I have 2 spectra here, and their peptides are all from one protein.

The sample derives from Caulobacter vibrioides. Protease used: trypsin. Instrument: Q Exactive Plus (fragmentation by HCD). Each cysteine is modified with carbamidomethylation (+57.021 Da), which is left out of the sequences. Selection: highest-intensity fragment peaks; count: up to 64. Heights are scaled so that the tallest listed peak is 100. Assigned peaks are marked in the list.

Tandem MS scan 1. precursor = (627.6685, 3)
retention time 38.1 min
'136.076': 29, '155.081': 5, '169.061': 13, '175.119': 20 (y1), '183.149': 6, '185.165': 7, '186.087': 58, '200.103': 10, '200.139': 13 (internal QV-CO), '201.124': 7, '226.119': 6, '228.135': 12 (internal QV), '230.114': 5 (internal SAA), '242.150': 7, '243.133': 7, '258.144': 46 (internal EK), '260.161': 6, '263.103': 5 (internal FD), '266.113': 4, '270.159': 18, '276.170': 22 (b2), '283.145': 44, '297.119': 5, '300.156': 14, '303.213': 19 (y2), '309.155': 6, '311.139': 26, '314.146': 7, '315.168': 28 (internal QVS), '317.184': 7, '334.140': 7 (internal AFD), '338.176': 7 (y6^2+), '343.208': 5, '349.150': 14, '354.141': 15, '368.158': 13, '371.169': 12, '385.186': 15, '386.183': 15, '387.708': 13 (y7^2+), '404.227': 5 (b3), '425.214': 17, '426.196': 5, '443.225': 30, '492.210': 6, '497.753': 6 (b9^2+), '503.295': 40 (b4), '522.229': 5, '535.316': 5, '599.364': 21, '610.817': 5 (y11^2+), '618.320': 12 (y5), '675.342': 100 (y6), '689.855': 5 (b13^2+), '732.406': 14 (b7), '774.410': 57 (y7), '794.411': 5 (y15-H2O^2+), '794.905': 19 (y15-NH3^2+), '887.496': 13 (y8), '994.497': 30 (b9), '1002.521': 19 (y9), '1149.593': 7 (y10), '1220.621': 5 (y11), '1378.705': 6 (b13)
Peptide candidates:
1) FKQVSAAFDIVGDAEKR 99%

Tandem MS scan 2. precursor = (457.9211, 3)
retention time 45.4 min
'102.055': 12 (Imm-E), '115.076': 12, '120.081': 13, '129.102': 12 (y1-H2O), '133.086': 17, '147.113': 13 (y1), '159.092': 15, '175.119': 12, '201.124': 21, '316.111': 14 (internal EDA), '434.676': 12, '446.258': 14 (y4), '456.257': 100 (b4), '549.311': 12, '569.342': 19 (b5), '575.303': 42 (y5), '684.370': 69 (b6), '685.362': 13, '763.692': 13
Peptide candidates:
1) ARLDIDLEDAIK 99%

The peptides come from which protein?
DnaJ-class molecular chaperone (CCNA_02860, A0A0H3CBN0).

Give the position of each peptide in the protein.
FKQVSAAFDIVGDAEKR (46-62), ARLDIDLEDAIK (149-160).

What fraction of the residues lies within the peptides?
Coverage: 29 of 314 residues, 9%.